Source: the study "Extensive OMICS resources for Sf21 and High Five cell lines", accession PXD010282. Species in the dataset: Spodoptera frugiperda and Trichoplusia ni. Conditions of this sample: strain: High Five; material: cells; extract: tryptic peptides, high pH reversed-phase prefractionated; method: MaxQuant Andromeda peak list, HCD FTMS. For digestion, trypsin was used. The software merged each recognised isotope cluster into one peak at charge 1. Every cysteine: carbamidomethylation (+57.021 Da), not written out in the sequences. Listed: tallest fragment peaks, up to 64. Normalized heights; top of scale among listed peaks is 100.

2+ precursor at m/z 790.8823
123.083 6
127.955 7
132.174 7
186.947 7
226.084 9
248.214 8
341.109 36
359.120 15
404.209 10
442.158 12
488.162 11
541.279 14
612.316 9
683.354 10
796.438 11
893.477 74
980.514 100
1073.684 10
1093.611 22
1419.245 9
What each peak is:
ion	m/z
y4+	404.209
y5+	541.279
y6+	612.316
y7+	683.354
y8+	796.438
y9+	893.477
y10+	980.514
y11+	1093.611
b3+	359.120
b4+	488.162
b2-H2O+	226.084
b3-H2O+	341.109
What it could be:
- ENDEISPLAAHEGAK (confidence 0.99)
Modifications: none
Chemical formula: C66H105N19O26
Monoisotopic mass: 1579.7478 Da
Explained intensity: 83%
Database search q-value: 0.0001
Residues the ladder does not order: E1-D3, E12-K15